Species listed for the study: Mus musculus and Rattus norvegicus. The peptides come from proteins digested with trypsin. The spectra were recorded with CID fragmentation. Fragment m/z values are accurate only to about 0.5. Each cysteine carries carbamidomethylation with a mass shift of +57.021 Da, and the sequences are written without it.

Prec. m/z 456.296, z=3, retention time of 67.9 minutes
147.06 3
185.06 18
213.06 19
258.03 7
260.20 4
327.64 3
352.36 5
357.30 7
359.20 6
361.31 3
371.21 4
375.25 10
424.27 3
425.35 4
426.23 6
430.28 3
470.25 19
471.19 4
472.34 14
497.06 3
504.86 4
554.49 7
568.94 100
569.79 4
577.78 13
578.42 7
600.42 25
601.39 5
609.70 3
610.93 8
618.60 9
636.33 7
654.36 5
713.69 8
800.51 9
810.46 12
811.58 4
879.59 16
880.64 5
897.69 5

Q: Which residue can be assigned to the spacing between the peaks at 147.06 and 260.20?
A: Observed difference: 113.14. Matching residue: leucine or isoleucine (L/I). Residue mass: 113.08.

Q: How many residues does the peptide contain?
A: A total of 13 residues.

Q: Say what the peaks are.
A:
y1	147.06
a2	185.06
b2	213.06
y2	260.20
b7++	327.64
y3	359.20
b8-H2O++	375.25
b5	470.25
b5 isotope	471.19
y4	472.34
b10++	504.86
b11++	554.49
y11-H2O++	568.94
y11++	577.78
y5	600.42
y5 isotope	601.39
b12++	610.93
y12-H2O++	618.60
b7-H2O	636.33
b7	654.36
y7	800.51
y8-H2O	879.59
y8-H2O isotope	880.64
y8	897.69

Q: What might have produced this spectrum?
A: LVSGIPSLQIVLK (prob. 0.99)